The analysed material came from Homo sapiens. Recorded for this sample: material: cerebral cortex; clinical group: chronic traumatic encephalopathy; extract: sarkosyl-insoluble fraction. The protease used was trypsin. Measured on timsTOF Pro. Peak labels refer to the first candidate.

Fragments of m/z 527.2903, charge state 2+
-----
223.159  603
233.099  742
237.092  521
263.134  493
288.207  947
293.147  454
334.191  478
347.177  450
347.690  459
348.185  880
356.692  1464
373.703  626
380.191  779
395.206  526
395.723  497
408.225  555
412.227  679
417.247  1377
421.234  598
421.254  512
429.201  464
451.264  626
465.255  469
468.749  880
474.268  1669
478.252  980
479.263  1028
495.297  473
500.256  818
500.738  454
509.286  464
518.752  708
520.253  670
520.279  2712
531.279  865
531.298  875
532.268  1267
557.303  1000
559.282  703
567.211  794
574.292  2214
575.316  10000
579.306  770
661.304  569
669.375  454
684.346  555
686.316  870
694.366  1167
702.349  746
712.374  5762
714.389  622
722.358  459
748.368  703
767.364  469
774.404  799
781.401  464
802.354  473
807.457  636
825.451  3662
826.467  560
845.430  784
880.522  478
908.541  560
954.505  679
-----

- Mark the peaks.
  [(288.207, "y2"), (417.247, "y3"), (474.268, "y4"), (575.316, "y5"), (712.374, "y6"), (356.692, "y6++"), (825.451, "y7"), (954.505, "y8"), (479.263, "b4"), (557.303, "y5-H2O"), (694.366, "y6-H2O"), (347.690, "y6-H2O++"), (807.457, "y7-H2O"), (468.749, "y8-H2O++"), (748.368, "b7-H2O")]

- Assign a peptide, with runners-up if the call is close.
  VELHTGEIR
Confidence in the match: firm, 99%

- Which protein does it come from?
  Protocadherin alpha-C2 (PCDHAC2, Q9Y5I4), residues 635 to 643.